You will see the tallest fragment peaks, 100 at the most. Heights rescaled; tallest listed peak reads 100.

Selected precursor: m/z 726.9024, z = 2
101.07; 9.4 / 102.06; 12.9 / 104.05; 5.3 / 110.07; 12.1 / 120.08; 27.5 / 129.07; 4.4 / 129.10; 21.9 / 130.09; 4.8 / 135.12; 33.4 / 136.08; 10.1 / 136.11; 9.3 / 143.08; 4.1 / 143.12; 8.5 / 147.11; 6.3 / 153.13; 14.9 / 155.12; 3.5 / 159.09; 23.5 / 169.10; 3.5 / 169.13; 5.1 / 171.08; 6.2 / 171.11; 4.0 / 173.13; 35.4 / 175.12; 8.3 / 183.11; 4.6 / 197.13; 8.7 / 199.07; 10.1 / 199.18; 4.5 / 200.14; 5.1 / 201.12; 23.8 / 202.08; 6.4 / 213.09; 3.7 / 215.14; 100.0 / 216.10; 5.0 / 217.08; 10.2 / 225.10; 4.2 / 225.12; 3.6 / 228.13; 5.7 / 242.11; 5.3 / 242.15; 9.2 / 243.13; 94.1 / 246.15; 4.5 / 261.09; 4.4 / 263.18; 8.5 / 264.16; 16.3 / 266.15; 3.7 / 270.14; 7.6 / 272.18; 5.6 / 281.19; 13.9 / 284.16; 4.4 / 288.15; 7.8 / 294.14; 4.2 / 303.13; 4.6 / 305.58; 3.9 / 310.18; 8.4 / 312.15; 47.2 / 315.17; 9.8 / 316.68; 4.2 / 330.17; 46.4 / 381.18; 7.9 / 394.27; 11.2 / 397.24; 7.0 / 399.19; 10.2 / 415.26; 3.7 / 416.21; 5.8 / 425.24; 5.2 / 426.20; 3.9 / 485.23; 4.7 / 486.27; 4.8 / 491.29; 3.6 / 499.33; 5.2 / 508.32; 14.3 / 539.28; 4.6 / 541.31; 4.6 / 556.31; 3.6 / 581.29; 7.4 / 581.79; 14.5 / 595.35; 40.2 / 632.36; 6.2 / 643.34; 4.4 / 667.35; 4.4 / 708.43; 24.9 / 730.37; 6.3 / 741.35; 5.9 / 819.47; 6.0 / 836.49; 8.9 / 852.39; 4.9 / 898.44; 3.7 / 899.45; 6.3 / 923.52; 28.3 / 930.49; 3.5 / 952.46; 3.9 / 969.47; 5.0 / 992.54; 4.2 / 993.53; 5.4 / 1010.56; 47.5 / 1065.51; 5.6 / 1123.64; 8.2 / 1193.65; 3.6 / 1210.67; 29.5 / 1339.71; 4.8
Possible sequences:
1. IESLSSQLSNLQK[+6.0201]	99%
Chemical formula: C55[13C]6H107N17O23
Calculated mass: 1451.7927 Da
Error: -1.7 ppm
Backbone bonds with an ion: 12 of 12
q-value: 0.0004
Source protein: Lamin-B1 (Lmnb1, P14733)
Taxon: Mus musculus
Residues the ladder does not order: none
What each peak is:
215.14  a_2
243.13  b_2
1010.56  y_9
312.15  b_3-H2O
330.17  b_3
595.35  y_5
173.13  internal-SL-CO
135.12  y_1-H2O
1210.67  y_11
923.52  y_8
708.43  y_6
201.12  internal-SL
264.16  y_2-NH3
153.13  y_1
508.32  y_4
281.19  y_2
102.06  E immonium
394.27  y_3
217.08  internal-ES
199.07  internal-ES-H2O
315.17  internal-LSN
101.07  Q immonium
136.11  y_1-NH3
242.15  internal-QL
836.49  y_7
263.18  y_2-H2O
1123.64  y_10
288.15  internal-SLS
270.14  internal-SLS-H2O
202.08  internal-SN
819.47  y_7-NH3
416.21  internal-LSSQ
228.13  internal-NL
993.53  y_9-NH3
425.24  b_4-H2O
200.14  internal-NL-CO
216.10  internal-SQ
1339.71  y_12
183.11  internal-SL-H2O
303.13  internal-SSQ
992.54  y_9-H2O
491.29  y_4-NH3
1193.65  y_11-NH3
225.12  b_2-H2O

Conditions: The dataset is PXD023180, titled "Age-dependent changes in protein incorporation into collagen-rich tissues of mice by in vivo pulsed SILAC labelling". The sample was obtained from Mus musculus. Recorded for this sample: treatment: pulsed SILAC heavy lysine diet. The sample was digested using trypsin. The experiment used HCD for fragmentation.